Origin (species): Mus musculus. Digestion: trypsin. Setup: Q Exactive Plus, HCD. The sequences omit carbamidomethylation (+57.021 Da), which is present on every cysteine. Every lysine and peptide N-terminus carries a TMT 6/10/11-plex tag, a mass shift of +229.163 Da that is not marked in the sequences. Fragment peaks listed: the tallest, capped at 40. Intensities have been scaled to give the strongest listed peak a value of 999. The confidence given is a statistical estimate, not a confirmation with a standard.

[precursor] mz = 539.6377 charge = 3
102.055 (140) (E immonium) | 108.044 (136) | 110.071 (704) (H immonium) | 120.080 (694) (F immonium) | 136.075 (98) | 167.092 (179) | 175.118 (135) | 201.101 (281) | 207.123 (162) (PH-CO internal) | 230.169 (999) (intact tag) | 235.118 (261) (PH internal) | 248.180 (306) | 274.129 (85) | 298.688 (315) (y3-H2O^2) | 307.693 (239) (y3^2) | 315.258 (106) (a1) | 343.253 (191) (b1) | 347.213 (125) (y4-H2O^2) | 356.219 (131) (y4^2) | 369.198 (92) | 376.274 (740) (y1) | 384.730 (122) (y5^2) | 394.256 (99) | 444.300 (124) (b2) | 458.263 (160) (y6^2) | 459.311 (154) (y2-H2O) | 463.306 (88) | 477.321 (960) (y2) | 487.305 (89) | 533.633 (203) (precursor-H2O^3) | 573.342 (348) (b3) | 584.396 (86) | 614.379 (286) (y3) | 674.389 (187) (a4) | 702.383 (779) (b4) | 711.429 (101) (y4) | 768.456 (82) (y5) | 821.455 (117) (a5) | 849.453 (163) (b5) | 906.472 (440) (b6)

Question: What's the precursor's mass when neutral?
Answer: First m/z − 1.00728, then × 3: 1615.891 Da.

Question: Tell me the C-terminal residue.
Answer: Lysine, K.

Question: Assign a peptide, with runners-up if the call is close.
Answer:
* LTEEFGPHTK, 0.99

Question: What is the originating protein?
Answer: Nck-associated protein 1-like (Nckap1l, Q8K1X4), residues 190 to 199.